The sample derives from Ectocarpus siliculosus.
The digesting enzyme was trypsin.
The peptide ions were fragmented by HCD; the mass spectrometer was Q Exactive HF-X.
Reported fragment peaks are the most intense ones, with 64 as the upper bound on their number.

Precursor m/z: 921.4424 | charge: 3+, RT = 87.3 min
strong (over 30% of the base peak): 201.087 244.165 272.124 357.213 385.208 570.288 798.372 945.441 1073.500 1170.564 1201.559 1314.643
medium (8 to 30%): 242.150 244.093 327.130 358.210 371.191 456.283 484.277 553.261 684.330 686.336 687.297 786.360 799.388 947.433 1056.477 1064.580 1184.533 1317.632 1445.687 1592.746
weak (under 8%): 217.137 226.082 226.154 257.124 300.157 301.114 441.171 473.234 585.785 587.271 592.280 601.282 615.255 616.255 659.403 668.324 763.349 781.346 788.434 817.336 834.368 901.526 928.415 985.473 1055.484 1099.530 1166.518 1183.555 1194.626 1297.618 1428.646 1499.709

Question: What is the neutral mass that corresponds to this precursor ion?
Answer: Mass (neutral) 2761.305 Da, computed as (m/z − 1.00728) × 3.

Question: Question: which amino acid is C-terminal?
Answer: Lysine, K.

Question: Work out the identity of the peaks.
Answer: b2+ 201.087; int. EN-H2O 226.082; y2-H2O+ 226.154; int. LQ 242.150; int. EN 244.093; y2+ 244.165; int. QQ 257.124; b3+ 272.124; int. LGE 300.157; int. GEN 301.114; int. NPD 327.130; a4+ 357.213; y3+ 358.210; b4+ 385.208; int. NNPD 441.171; a5+ 456.283; y4+ 473.234; b5+ 484.277; y5-NH3+ 553.261; y5+ 570.288; y10-H2O++ 592.280; y10++ 601.282; b7-H2O+ 668.324; y6+ 684.330; b7+ 686.336; y7-NH3+ 781.346; y7+ 798.372; y8-NH3+ 928.415; y8+ 945.441; y9-H2O+ 1055.484; y9-NH3+ 1056.477; y9+ 1073.500; b11+ 1099.530; b12+ 1170.564; y10-H2O+ 1183.555; y10-NH3+ 1184.533; y10+ 1201.559; y11-NH3+ 1297.618; y11+ 1314.643; b13+ 1317.632; y12-NH3+ 1428.646; y12+ 1445.687; y13+ 1592.746

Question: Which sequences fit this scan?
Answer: AEAIVSDLGENAFMLQQFNNPDNPK, probability 0.99

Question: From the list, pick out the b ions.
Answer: b2, b3, b4, b5, b7, b11, b12 and b13.

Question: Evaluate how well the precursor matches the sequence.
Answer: Theoretical m/z = 921.4412, thus error = +1.3 ppm.

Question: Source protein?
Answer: Cysteine synthase (CYS, D7G5F6), residues 154 to 178.

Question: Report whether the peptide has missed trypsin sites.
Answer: No missed cleavages.